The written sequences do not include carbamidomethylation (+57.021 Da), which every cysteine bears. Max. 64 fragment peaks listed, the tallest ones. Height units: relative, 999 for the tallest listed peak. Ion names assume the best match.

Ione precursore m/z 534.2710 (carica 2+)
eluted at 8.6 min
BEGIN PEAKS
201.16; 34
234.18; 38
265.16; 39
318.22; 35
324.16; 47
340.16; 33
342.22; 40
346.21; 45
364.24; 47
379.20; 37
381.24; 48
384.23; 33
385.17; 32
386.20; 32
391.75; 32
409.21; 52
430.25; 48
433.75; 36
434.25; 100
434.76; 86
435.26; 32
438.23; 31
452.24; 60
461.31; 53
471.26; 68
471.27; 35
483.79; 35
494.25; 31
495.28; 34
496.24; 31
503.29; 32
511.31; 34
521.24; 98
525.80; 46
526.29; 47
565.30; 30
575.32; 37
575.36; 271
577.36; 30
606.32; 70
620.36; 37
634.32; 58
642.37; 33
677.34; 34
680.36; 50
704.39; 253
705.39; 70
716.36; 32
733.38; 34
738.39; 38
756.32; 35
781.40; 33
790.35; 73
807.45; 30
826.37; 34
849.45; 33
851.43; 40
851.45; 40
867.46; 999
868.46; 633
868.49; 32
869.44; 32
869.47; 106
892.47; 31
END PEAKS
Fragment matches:
234.18  y2+ +SK
461.31  y4+ +NL
575.36  y5+ +N
704.39  y6+ +E
867.46  y7+ +Y
434.25  y7++
201.16  b2+ +TV
364.24  b3+ +Y
849.45  y7-H2O+
346.21  b3-H2O+
705.39  y6+ isotope
868.46  y7+ isotope
Best candidate: TVYENNLSK, firm
Calculated mass: 1066.5295 Da
Matched intensity: 54%
Bond coverage: 5 of 8
From protein: Protein PET10 (PET10, P36139)
Residues: 234-242
Species: Saccharomyces cerevisiae
Measured neutral mass: 1066.527 Da
Cleavage: one end was not made by the enzyme

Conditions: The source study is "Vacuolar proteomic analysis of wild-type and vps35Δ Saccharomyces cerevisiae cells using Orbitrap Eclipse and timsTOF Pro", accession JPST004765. Taxon: Saccharomyces cerevisiae. Sample conditions: strain: BY4741; material: isolated vacuoles; genotype: wild type; time: stationary phase. The proteins had been digested by trypsin. Expect fragment mass errors of up to 0.5 m/z.